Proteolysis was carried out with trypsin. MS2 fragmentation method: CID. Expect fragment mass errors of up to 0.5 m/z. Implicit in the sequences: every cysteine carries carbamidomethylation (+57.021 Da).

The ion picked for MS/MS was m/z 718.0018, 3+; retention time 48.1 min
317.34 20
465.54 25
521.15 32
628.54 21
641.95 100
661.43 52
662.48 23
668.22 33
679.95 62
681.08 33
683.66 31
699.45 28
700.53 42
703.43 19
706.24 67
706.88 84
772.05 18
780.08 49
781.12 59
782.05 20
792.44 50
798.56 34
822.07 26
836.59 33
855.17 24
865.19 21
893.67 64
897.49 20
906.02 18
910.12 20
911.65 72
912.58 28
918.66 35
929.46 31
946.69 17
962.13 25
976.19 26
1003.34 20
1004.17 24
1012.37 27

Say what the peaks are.
y3: 317.34
y9++: 465.54
y11++: 628.54
y17+++: 641.95
y7: 661.43
y7 isotope: 662.48
y18+++: 679.95
y13++: 706.24
y14++: 780.08
y8: 792.44
b7: 798.56
y15++: 836.59
y16++: 893.67
b8: 897.49
b16++: 918.66
y9: 929.46
y17++: 962.13
b18++: 1003.34

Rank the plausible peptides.
* DNHNLFGVYYHMGTADGLK (99%)

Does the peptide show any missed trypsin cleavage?
None were missed.

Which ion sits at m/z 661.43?
Peak m/z 661.43 -> y7: the last 7 residues (GTADGLK), charge 1+.

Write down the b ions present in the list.
b7, b8, b16 and b18.